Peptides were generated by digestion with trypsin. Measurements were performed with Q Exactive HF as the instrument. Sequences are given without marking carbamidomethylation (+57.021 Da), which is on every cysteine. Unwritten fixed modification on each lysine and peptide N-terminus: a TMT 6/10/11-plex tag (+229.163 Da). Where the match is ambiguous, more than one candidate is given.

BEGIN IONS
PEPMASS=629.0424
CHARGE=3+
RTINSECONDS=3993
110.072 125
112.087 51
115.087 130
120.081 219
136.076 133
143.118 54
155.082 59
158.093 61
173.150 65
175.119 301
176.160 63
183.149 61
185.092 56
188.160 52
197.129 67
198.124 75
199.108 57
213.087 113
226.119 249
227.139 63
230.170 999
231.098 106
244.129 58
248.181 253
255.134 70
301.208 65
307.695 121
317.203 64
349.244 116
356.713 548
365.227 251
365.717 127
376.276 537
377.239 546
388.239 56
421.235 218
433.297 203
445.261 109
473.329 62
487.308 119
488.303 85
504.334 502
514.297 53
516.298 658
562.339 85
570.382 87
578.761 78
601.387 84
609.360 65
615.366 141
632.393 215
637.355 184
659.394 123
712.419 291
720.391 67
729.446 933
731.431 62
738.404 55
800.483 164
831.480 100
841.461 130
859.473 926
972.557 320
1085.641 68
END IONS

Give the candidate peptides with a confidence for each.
{"SAGAITELLAPQQK": 0.99}

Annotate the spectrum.
230.170 is cleaved tag; 729.446 is y4; 859.473 is b7; 516.298 is b4; 356.713 is y4-NH3^2+; 376.276 is y1; 504.334 is y2; 972.557 is b8; 712.419 is b6-H2O; 365.227 is y4^2+; 226.119 is internal-PQ; 632.393 is y3; 800.483 is y5; 615.366 is y3-NH3; 841.461 is b7-H2O; 487.308 is y2-NH3; 213.087 is internal-TE-H2O; 445.261 is b3; 231.098 is internal-TE; 831.480 is a7; 488.303 is a4; 198.124 is internal-PQ-CO; 1085.641 is b9; 317.203 is b1; 388.239 is b2